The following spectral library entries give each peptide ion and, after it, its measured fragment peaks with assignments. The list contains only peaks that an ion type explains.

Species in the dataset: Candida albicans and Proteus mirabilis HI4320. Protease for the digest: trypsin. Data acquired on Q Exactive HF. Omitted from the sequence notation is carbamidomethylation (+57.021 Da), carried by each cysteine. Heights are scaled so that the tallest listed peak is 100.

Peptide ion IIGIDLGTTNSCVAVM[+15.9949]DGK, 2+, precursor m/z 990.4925
x=129.102 y=21 y1-H2O, x=130.086 y=10 y1-NH3, x=143.118 y=24 internal IG-CO, x=147.112 y=10 y1, x=171.113 y=23 internal IG, x=199.180 y=100 a2, x=201.124 y=15 internal ID-CO, x=204.134 y=29 y2, x=227.175 y=54 b2, x=229.118 y=22 internal ID,
x=263.069 y=10 internal M[+15.9949]D, x=284.197 y=76 b3, x=286.140 y=47 internal GID, x=319.161 y=20 y3, x=399.223 y=39 internal IGID, x=402.199 y=26 y4-CH4SO, x=466.195 y=47 y4, x=484.312 y=11 a5, x=501.264 y=18 y5-CH4SO, x=512.308 y=26 b5,
x=565.267 y=24 y5, x=572.303 y=25 y6-CH4SO, x=636.296 y=31 y6, x=671.368 y=9 y7-CH4SO, x=735.375 y=9 y7, x=982.429 y=7 y9
Conf.: firm, 99%

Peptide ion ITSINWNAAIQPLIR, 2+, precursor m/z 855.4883
x=159.092 y=47 immonium W, x=173.129 y=35 internal SI-CO, x=175.119 y=78 y1, x=183.113 y=23 internal SI-H2O, x=187.145 y=29 a2, x=197.129 y=53 b2-H2O, x=201.124 y=24 internal SI, x=215.139 y=33 b2, x=228.135 y=29 internal IN, x=271.176 y=19 y2-NH3,
x=273.132 y=22 internal NW-CO, x=284.160 y=89 b3-H2O, x=288.203 y=22 y2, x=301.128 y=22 internal NW, x=397.247 y=13 b4-H2O, x=481.313 y=30 y4-NH3, x=498.341 y=99 y4, x=626.399 y=36 y5, x=739.481 y=48 y6, x=810.515 y=65 y7,
x=881.556 y=65 y8, x=995.600 y=100 y9, x=1181.680 y=37 y10, x=1295.726 y=65 y11
Conf.: firm, 99%

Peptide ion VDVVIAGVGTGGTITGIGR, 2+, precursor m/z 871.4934
x=175.120 y=20 y1, x=187.108 y=11 a2, x=215.103 y=32 b2, x=228.135 y=15 internal AGV, x=286.176 y=12 a3, x=314.171 y=100 b3, x=413.240 y=28 b4, x=427.253 y=22 internal DVVI, x=831.466 y=15 y9, x=989.534 y=63 y11,
x=1088.606 y=18 y12, x=1145.625 y=40 y13, x=1216.656 y=49 y14, x=1329.739 y=16 y15
Conf.: firm, 99%